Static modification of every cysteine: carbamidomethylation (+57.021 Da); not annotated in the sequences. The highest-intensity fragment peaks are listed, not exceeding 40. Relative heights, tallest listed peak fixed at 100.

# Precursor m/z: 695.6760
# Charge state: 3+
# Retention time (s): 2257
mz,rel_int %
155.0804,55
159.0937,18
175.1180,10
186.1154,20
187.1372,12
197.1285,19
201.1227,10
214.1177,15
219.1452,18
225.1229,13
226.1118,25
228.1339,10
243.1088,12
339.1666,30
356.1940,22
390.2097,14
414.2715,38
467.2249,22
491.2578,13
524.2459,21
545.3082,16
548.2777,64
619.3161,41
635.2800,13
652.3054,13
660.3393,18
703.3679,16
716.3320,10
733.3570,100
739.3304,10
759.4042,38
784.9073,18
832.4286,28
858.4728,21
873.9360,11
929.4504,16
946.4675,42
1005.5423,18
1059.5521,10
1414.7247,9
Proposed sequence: (-17.03)-QLNQGQSWTINVNAGTTGGR
Confidence: near certain, 99%
Not ruled out: none
Formula: C87H137N29O31 | Calculated monoisotopic mass: 2084.0035 Da | Error: +1.3 ppm | Matched intensity: 64% | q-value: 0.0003
Fragment matches: 175.12 [y1], 390.21 [y4], 491.26 [y5], 548.28 [y6], 619.32 [y7], 733.36 [y8], 832.43 [y9], 946.47 [y10], 1059.55 [y11], 873.94 [y17++], 225.12 [b2], 339.17 [b3], 467.22 [b4], 524.25 [b5], 652.31 [b6], 739.33 [b7], 716.33 [y8-NH3], 929.45 [y10-NH3], 635.28 [b6-NH3], 197.13 [a2], 214.12 [internal NV], 228.13 [internal LN], 243.11 [internal NQ], 356.19 [internal LNQ], 159.09 [immonium W]

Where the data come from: Source organism: Musa AAB Group. Cleavage enzyme: trypsin. For these measurements the instrument was Q Exactive.